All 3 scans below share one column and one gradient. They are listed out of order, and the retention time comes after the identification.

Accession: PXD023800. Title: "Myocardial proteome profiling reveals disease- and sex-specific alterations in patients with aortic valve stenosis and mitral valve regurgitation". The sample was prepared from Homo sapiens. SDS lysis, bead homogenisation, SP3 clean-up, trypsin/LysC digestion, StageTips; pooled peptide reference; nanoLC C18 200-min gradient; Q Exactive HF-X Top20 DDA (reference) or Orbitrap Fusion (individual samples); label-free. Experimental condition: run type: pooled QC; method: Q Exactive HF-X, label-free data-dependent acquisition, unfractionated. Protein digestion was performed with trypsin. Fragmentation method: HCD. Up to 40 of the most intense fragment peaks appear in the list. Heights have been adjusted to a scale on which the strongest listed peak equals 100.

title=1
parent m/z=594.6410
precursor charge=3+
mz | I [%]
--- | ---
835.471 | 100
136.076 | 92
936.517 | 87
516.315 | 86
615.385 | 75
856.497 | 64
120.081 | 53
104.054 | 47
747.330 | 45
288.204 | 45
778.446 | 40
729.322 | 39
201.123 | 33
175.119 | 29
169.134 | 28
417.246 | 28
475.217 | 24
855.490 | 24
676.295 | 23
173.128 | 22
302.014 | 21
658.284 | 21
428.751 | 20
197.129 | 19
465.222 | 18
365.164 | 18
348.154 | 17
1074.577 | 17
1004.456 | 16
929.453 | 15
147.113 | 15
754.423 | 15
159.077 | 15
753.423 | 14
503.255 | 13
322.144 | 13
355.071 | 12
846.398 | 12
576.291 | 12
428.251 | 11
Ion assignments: y1 +R 175.119, y2 +I 288.204, y3 +E 417.246, y4 +V 516.315, y5 +V 615.385, y6 +Y 778.446, y7 +G 835.471, y8 +T 936.517, b2 +PV 197.129, b4 +YD 475.217, b7 +GGS 676.295, b8 +A 747.330, b9 +V 846.398, b11 +TG 1004.456, b7-H2O 658.284, b8-H2O 729.322, a2 169.134, int(SA) 159.077, int(VT-CO) 173.128, int(VT) 201.123, immonium Y 136.076
Assignment: PVYDGGSAVTGYVVEIR
Reliability: confident
Next best: -
Elution time: 158.0 minutes

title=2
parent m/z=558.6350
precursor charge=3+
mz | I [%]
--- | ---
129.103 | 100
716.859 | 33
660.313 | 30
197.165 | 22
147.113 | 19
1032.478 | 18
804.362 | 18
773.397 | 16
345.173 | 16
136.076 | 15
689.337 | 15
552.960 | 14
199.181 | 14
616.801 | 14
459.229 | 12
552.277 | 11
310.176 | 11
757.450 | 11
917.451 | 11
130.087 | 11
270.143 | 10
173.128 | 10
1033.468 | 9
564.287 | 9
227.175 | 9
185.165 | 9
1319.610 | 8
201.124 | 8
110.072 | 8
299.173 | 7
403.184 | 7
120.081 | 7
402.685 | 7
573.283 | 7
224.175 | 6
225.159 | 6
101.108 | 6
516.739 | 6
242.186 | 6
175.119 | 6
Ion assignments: y1 +K 147.113, y2 +Y 310.176, y4 +NQ 552.277, y5 +H 689.337, y5++ 345.173, y6 +D 804.362, y6++ 402.685, y7 +I 917.451, y7++ 459.229, y8 +D 1032.478, y8++ 516.739, y9++ +L 573.283, y10++ +S 616.801, y11 +S 1319.610, y11++ 660.313, y12++ +L 716.859, y13++ +L 773.397, b2 +KL 242.186, b7 757.450, y1-H2O 129.103, y1-NH3 130.087, y9-H2O++ 564.287, b2-H2O 224.175, b2-NH3 225.159, a1 101.108, p-NH3+++ 552.960, int(LS-CO) 173.128, int(LL-CO) 199.181, int(LS) 201.124, int(LL) 227.175, int(SSLD) 403.184, immonium H 110.072, immonium Y 136.076
Assignment: KLLSSLDIDHNQYK
Reliability: confident
Next best: -
Elution time: 87.2 minutes

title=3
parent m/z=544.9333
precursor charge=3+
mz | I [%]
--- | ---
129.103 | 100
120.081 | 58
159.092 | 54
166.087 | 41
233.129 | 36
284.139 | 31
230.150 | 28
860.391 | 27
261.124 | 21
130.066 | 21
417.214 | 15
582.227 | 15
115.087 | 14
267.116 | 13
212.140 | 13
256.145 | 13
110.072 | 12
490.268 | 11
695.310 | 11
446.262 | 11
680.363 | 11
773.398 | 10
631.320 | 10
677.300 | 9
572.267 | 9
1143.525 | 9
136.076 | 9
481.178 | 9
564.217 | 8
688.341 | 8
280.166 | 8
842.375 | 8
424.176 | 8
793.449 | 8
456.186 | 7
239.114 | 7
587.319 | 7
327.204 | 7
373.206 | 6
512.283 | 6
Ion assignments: y1 +F 166.087, y5 631.320, y6 +G 688.341, y8 +GD 860.391, y10 +PW 1143.525, y10++ 572.267, b2 +TK 230.150, b3 +P 327.204, b4 +Y 490.268, b5 +P 587.319, b6 +W 773.398, y8-H2O 842.375, b2-H2O 212.140, int(PY-CO) 233.129, int(HT) 239.114, int(PW-CO) 256.145, int(PY) 261.124, int(PW) 284.139, int(PWGD) 456.186, immonium H 110.072, immonium F 120.081, immonium Y 136.076, immonium W 159.092
Assignment: TKPYPWGDGNHTLF
Reliability: confident
Next best: -
Elution time: 135.8 minutes